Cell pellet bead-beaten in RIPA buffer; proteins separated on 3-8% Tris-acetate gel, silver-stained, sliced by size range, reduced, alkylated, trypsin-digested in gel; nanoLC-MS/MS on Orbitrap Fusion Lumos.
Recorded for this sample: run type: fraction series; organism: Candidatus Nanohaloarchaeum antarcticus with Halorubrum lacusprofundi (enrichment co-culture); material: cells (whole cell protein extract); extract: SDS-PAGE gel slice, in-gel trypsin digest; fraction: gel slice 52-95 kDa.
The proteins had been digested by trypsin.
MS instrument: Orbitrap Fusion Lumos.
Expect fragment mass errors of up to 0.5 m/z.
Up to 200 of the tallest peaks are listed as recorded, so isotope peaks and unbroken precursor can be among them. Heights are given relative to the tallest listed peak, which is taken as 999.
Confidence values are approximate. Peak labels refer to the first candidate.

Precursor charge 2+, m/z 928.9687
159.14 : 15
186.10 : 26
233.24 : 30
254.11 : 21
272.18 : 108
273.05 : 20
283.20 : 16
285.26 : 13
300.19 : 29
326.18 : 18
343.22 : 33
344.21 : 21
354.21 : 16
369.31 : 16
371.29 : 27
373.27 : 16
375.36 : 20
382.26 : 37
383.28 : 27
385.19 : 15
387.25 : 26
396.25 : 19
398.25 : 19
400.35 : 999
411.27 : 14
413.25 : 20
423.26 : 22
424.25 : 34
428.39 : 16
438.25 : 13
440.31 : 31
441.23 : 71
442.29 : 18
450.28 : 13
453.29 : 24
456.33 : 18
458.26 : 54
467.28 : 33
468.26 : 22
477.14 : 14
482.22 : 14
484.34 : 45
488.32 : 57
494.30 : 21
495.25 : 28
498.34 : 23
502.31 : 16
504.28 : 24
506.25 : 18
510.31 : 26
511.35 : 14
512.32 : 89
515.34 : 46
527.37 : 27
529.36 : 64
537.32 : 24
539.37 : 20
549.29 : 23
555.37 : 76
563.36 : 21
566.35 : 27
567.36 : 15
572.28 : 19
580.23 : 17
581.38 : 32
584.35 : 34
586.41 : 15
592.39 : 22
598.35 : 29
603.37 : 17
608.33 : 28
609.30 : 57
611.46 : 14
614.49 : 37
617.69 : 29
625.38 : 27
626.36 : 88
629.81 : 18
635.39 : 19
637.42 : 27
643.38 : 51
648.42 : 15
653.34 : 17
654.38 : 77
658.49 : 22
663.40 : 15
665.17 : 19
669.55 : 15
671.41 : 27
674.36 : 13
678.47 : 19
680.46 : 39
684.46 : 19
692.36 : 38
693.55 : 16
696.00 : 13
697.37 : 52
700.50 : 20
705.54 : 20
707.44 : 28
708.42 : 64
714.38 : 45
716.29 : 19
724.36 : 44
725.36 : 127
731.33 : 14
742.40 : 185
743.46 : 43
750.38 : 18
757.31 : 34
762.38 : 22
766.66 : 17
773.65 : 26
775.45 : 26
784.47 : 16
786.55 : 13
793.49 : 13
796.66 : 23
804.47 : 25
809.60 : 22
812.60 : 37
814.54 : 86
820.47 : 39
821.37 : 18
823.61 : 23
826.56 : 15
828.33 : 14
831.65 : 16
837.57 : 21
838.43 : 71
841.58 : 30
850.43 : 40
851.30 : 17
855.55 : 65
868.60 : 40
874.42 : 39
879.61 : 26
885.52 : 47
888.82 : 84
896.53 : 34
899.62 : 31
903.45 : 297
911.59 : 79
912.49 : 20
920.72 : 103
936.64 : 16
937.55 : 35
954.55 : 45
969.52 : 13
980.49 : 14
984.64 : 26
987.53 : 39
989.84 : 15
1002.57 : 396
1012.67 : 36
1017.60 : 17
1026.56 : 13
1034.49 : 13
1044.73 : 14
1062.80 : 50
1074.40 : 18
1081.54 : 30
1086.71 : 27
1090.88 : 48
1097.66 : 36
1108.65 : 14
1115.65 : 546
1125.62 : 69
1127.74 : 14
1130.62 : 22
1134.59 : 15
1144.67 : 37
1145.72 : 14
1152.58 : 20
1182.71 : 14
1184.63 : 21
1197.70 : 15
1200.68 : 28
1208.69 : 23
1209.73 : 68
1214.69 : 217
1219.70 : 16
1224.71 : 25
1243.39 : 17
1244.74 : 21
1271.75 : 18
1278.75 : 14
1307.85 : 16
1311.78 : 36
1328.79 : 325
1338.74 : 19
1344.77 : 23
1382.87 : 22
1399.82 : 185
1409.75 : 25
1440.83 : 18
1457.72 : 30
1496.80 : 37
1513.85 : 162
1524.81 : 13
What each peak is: 400.35 y3; 515.34 y4; 614.49 y5; 743.46 y6; 903.45 y7; 1002.57 y8; 1115.65 y9; 1214.69 y10; 1328.79 y11; 1399.82 y12; 1513.85 y13; 458.26 b5; 529.36 b6; 643.38 b7; 742.40 b8; 855.55 b9; 954.55 b10; 1457.72 b14; 498.34 y4-17; 885.52 y7-18; 984.64 y8-18; 1311.78 y11-17; 1496.80 y13-17; 440.31 b5-18; 441.23 b5-17; 512.32 b6-17; 625.38 b7-18; 626.36 b7-17; 724.36 b8-18; 725.36 b8-17; 837.57 b9-18; 838.43 b9-17; 937.55 b10-17; 442.29 b5-17 isotope
Peptide: ASGQNANVIVC[Carbamidomethyl]EVDPRK
Reliability: near certain
Formula: C76H129N25O27S
Calculated mass: 1855.9210 Da
Precursor mass error: +1.0 ppm
Share of listed intensity explained: 51%
Bond coverage: 11 of 16
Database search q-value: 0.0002
Measured neutral mass: 1855.923 Da